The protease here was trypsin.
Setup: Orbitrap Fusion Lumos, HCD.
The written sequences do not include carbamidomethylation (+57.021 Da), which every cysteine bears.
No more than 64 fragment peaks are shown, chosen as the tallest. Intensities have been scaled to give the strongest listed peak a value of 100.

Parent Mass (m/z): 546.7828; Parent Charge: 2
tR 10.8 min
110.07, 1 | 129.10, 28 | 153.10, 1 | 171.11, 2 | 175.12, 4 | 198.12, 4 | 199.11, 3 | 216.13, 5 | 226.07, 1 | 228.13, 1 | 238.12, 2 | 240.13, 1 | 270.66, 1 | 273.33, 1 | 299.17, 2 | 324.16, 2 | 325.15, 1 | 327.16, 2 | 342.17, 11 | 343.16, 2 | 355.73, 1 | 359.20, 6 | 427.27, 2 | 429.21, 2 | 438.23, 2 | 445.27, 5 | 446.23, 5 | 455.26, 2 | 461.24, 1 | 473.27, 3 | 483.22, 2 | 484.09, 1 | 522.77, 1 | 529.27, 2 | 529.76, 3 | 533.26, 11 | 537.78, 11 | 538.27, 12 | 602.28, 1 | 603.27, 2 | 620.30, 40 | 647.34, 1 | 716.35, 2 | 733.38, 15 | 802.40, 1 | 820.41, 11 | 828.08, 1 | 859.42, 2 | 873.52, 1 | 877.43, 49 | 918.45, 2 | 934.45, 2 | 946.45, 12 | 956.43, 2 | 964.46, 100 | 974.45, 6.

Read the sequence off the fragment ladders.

Neutral precursor mass: 1091.551 Da, from m/z 546.7828 at charge 2+.

y series, read from the C-terminus, beginning at water plus a proton (19.018):
y1 175.12: +156.10 = R
y3 359.20: +184.08 = tentatively P + S, order unknown
y4 446.23: +87.03 = S
y5 533.26: +87.03 = S
y6 620.30: +87.04 = S
y7 733.38: +113.08 = L/I
y8 820.41: +87.03 = S
y9 877.43: +57.02 = G
y10 964.46: +87.03 = S
Subtracting the last y ion from MH+: 128.10 = K

Start at 1.007 (a proton) and follow the b series from the N-terminus:
b2 216.13: +215.12 = tentatively K + S, order unknown
b 473.27: +257.14 = tentatively E + K, or R + T, order unknown
b 647.34: +174.07 = maybe S + S
b 918.45: +271.11 = tentatively D + R, order unknown
End of the b ladder to MH+ - H2O: 156.10 = R

Partial sequence: KSGSLSSS<184.08>R. Leu and Ile weigh the same, so both are written L.

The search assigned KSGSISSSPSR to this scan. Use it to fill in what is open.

PS accounts for the 184.08 gap (calc. 184.085).
Whole peptide: calculated 1091.557 Da, measured 1091.551.

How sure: near certain
Fragment assignments:
175.12: y1 +R
359.20: y3 +PS
446.23: y4 +S
533.26: y5 +S
620.30: y6 +S
733.38: y7 +I
820.41: y8 +S
877.43: y9 +G
964.46: y10 +S
216.13: b2 +KS
473.27: b5 +GSI
647.34: b7 +SS
918.45: b10 +SPS
429.21: y4-NH3
602.28: y6-H2O
603.27: y6-NH3
802.40: y8-H2O
859.42: y9-H2O
946.45: y10-H2O
198.12: b2-H2O
199.11: b2-NH3
342.17: b4-H2O
343.16: b4-NH3
455.26: b5-H2O
228.13: b5-H2O 2+
716.35: b8-H2O
445.27: a5
537.78: precursor-H2O 2+
538.27: precursor-NH3 2+